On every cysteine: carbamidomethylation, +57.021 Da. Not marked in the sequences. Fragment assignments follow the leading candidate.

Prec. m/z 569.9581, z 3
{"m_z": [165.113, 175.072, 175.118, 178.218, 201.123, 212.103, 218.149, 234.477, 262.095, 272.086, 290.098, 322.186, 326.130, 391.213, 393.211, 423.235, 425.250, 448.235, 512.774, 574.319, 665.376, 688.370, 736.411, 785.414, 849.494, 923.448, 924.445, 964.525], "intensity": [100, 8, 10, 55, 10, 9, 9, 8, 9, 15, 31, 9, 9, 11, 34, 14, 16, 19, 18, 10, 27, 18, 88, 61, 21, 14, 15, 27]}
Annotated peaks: 218.149 [y2+], 574.319 [y6+], 688.370 [y7+], 785.414 [y8+], 393.211 [y8++], 326.130 [b3+], 923.448 [b8+], 201.123 [y2-NH3+], 924.445 [b8+ iso1]
Shortlist: {"GMHQK(gg)GGIPNVEGAAK": "90%"}
Formula: C71H118N24O23S
Calculated mass: 1706.8522 Da
Bond coverage: 5 of 15
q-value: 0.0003
From protein: Guanine nucleotide-binding protein-like 3 (GNL3, Q9BVP2)
Residues: 373-388
Residues the ladder does not order: G1-H3, Q4-I8, V11-A14, A15-K16

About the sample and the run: Organism: Homo sapiens. Experimental condition: strain: HEK293T; material: cells; genotype: mysterin RING finger mutant (H4014N) overexpression; extract: K-ε-GG ubiquitin remnant peptide enrichment. Digest: trypsin. Acquired on Orbitrap Fusion Lumos with HCD.